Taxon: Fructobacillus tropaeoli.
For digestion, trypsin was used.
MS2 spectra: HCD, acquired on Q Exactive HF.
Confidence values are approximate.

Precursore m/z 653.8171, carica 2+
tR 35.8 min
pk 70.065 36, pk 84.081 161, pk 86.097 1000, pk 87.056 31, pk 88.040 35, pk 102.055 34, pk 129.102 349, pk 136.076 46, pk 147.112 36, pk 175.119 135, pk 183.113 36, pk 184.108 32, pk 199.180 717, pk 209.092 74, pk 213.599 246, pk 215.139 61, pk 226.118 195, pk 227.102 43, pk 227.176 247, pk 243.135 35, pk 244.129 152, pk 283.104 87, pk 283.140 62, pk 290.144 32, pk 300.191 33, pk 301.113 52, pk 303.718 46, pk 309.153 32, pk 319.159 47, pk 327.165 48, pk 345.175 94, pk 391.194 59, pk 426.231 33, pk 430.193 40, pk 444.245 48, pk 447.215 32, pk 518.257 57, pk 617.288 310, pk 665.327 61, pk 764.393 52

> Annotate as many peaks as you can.
imm. L/I = 86.097; a2 = 199.180; y5 = 617.288; b2 = 227.176; y1 = 175.119; int EGN-H2O = 283.104; int PE-H2O = 209.092; int LE-CO = 215.139; y3 = 391.194; int EGN = 301.113; imm. Y = 136.076; int PE = 227.102; imm. P = 70.065; imm. D = 88.040; int LE = 243.135; imm. E = 102.055; y2 = 290.144; imm. N = 87.056

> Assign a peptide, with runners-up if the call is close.
* LLEGNYPETDR [near certain, 99%]
Likely interfering peptide: DKTVVVFAQGDK (2+), giving y1 = 147.112; b2 = 244.129; y3 = 319.159; b3 = 345.175; b4 = 444.245; y5 = 518.257; y6 = 665.327; y7 = 764.393